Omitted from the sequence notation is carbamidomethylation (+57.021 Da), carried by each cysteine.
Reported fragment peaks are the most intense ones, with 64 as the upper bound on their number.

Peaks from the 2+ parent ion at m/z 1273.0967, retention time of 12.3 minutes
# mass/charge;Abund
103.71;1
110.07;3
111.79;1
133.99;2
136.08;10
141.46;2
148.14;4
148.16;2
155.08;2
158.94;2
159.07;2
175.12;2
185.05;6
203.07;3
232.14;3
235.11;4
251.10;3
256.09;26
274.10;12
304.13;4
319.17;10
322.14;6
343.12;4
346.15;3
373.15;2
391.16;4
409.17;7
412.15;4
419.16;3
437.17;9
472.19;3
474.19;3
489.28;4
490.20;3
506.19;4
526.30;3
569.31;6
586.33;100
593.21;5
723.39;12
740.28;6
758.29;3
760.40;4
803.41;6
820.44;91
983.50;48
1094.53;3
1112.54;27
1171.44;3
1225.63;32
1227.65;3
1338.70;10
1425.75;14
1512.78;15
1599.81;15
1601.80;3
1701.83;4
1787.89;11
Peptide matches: {"DSAYSSFSTSSSILEYPHPGISGR": "99%"}
Modifications: none | Elemental formula: C111H165N29O40 | Calculated monoisotopic mass: 2544.1769 Da | Precursor error: +0.8 ppm | Share of listed intensity explained: 89% | Bonds covered: 18 of 23 | Precursor neutral mass: 2544.179 Da
Annotation:
y1 175.12
y2 232.14
y3 319.17
y5 489.28
y6 586.33
y7 723.39
y8 820.44
y9 983.50
y10 1112.54
y11 1225.63
y12 1338.70
y13 1425.75
y14 1512.78
y15 1599.81
y17 1787.89
b2 203.07
b3 274.10
b4 437.17
b7 758.29
y6-NH3 569.31
y8-NH3 803.41
y10-H2O 1094.53
b2-H2O 185.05
b3-H2O 256.09
b4-H2O 419.16
b5-H2O 506.19
b6-H2O 593.21
b7-H2O 740.28
a4 409.17
internal PG 155.08
internal SA 159.07
internal YS 251.10
internal SAY-H2O 304.13
internal SAY 322.14
H immonium 110.07
Y immonium 136.08

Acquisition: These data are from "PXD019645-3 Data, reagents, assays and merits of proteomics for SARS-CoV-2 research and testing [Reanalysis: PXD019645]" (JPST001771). Sample conditions: material: cells. Digested with trypsin. Instrument = Orbitrap Fusion Lumos.